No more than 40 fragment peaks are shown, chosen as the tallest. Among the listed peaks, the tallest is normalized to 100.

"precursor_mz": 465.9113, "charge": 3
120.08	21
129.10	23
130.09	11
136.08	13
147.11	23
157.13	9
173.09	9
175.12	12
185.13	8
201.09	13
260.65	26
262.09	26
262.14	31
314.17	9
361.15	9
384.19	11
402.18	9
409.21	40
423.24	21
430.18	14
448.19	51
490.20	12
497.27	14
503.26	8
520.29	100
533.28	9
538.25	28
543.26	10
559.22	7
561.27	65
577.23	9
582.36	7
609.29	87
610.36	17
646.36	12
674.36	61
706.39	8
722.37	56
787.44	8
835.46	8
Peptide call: KGM[+15.9949]DLLLAEFDK - 99%
Formula: C62H102N14O20S
Calculated mass: 1394.7116 Da
Bond coverage: 8 of 11
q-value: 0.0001
From protein: ATP synthase 24 kDa subunit, mitochondrial (KIW84_071369, A0A9D4VI41)
Protein positions: 251-262
Organism: Pisum sativum
Measured neutral mass: 1394.712 Da
Order not fixed by the main ion series: K1-D4
Marked peaks:
147.11: y1
262.14: y2
409.21: y3
538.25: y4
609.29: y5
722.37: y6
835.46: y7
448.19: b4
561.27: b5
674.36: b6
787.44: b7
129.10: y1-H2O
130.09: y1-NH3
384.19: b4-CH4SO
430.18: b4-H2O
497.27: b5-CH4SO
543.26: b5-H2O
610.36: b6-CH4SO
533.28: a5
646.36: a6
157.13: LA-CO internal
173.09: AE-CO internal
185.13: LA internal
201.09: AE internal
314.17: LAE internal
120.08: imm. F
Probable co-eluting peptide: NM[+15.9949]VESLSVPTFR [z=3] - y1 175.12, b2 262.09, b3 361.15, y3 423.24, b4 490.20, y4 520.29, b5 577.23, y6 706.39

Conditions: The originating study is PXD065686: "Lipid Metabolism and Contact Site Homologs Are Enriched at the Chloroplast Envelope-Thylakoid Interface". Sample origin: Lathyrus oleraceus. Recorded for this sample: material: chloroplast membrane fraction; extract: sucrose gradient membrane fraction, in-gel tryptic digest. Digestion of the proteins employed trypsin. What were the spectra measured on? Orbitrap Eclipse.